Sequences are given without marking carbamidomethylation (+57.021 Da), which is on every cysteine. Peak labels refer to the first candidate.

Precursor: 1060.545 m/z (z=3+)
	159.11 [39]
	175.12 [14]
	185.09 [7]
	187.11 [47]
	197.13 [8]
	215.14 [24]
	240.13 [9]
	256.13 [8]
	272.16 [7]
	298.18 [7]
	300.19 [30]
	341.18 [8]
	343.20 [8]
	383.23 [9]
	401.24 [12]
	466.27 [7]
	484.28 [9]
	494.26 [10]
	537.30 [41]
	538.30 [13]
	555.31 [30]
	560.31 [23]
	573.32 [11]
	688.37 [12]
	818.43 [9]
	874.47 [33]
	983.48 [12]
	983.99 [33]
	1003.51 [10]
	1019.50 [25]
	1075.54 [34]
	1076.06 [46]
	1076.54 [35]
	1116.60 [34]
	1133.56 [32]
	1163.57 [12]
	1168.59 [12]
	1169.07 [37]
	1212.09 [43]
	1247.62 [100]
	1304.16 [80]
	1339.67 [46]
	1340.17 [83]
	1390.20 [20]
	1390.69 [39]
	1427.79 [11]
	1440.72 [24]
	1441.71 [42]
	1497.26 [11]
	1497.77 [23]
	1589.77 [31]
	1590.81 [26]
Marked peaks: no ion series assigned
Proposed peptides: not identified
Measured neutral mass: 3178.613 Da

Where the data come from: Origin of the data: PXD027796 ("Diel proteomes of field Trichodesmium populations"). Recorded for this sample: organism: Trichodesmium; material: colonies of mixed morphology; setting: open ocean surface, subtropical Atlantic; extract: SDS protein extract, tryptic digest. enzyme=trypsin. Data acquired on Q Exactive HF.